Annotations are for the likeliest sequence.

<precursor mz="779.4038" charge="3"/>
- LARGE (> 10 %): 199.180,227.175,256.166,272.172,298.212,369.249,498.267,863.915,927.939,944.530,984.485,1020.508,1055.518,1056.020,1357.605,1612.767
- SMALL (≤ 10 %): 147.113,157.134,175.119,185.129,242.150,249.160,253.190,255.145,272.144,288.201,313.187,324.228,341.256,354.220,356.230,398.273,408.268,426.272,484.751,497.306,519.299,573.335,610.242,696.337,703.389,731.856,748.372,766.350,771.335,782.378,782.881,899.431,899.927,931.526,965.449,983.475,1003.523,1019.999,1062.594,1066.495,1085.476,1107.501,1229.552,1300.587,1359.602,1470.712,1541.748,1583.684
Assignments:
  498.267 y4
  927.939 y17^2
  272.172 y2
  1056.020 y20^2 13C
  199.180 a2
  1055.518 y20^2
  298.212 b3
  369.249 b4
  227.175 b2
  984.485 y18^2
  256.166 internal IAA
  1020.508 y19^2 13C
  863.915 y15^2
  899.927 y16^2 13C
  782.881 y14^2 13C
  1107.501 y10
  899.431 y16^2
  1019.999 y19^2
  341.256 a4
  255.145 y2-17
  175.119 y1
  782.378 y14^2
  185.129 internal IA
  731.856 y13^2
  313.187 internal AALG
  242.150 internal ALG
  610.242 internal PPGEND
  157.134 internal IA-28
  696.337 y12^2
Best hit: LIAALGAYTAQRPPGENDPEPR, 99%
Molecular formula: C102H162N30O33; Calculated monoisotopic mass: 2335.1921 Da; Precursor error: -1.1 ppm; Backbone bonds with an ion: 13 of 21; From protein: Receptor-type tyrosine-protein phosphatase N2 (Ptprn2, Q63475); Residues the ladder does not order: Q11-R12, P13-D18, P19-E20

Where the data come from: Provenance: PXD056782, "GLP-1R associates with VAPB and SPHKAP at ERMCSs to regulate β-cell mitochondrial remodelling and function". Species: Rattus norvegicus. The study asks how the activated GLP-1 receptor in pancreatic beta cells links to mitochondrial remodelling. Anti-FLAG co-immunoprecipitates from rat INS-1 832/3 cells stably expressing SNAP/FLAG-tagged human GLP-1R were analysed by label-free LC-MS/MS to define receptor interactors under vehicle versus brief agonist stimulation. Experimental condition: material: beta cell line (insulinoma cells); extract: anti-FLAG co-immunoprecipitate, on-bead tryptic digest. Digested with trypsin. Instrument: Q Exactive, HCD.